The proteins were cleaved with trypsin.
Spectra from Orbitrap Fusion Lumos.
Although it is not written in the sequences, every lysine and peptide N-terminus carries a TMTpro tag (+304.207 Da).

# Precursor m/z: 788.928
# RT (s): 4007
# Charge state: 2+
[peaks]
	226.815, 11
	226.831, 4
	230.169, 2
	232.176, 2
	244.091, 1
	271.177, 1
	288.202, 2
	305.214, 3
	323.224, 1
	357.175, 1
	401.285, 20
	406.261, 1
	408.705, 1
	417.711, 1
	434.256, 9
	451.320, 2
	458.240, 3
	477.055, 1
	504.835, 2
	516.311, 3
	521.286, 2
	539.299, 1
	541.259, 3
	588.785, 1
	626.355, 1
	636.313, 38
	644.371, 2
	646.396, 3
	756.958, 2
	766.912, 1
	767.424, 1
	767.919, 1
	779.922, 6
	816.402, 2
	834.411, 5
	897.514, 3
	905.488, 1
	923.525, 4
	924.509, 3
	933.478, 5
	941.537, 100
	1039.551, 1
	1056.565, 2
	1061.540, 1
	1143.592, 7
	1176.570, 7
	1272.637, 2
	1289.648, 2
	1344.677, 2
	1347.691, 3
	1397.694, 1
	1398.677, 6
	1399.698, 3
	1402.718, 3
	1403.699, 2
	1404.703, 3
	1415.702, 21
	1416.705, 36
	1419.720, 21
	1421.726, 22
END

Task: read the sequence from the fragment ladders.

The precursor at m/z 788.928 with charge 2+ has a neutral mass of 1575.841 Da.

The y series goes from the C-terminus, and its starting value is water plus a proton (19.018):
y2 288.202: +269.184 = a gap (could be L/I + R, in either order)
y3 401.285: +113.083 = L/I
y4 516.311: +115.026 = D
y5 644.371: +128.060 = Q
y 941.537: +297.166 = residues not identified by this step
y 1056.565: +115.028 = D
y 1143.592: +87.027 = S
From: last y ion; to: whole peptide (MH+); difference: 433.26 = E with the terminal +304.21

b fragments, read from the N-terminus, starting with one proton (1.007):
b1 434.256: +433.249 = E with the terminal +304.21
b2 521.286: +87.030 = S
b3 636.313: +115.027 = D
b5 834.411: +198.098 = a gap (could be P + T, in either order)
b6 933.478: +99.067 = V
b7 1061.540: +128.062 = Q
b8 1176.570: +115.030 = D
b9 1289.648: +113.078 = L/I
Last b -> MH+ - H2O (whole peptide): 269.19 = a gap (could be L/I + R, in either order)

These singly charged ions give only part of the sequence: ESD[gap 198.098]VQDL[gap 269.184]. Read L as L or I.

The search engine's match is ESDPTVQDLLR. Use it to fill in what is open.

The gap of 198.098 is PT, calculated 198.100.
The gap of 269.184 is LR, calculated 269.185.
Total: 1575.843 Da calculated, 1575.841 Da from the precursor.

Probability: 0.99
Explained peaks: {"244.091": "internal QD", "271.177": "y2-NH3", "288.202": "y2", "305.214": "whole tag", "357.175": "internal QDL", "401.285": "y3", "406.261": "a1", "434.256": "b1", "516.311": "y4", "521.286": "b2", "541.259": "internal PTVQD", "626.355": "y5-H2O", "636.313": "b3", "644.371": "y5", "779.922": "prec-H2O++", "816.402": "b5-H2O", "834.411": "b5", "905.488": "a6", "923.525": "y8-H2O", "924.509": "y8-NH3", "933.478": "b6", "941.537": "y8", "1056.565": "y9", "1061.540": "b7", "1143.592": "y10", "1176.570": "b8", "1289.648": "b9"}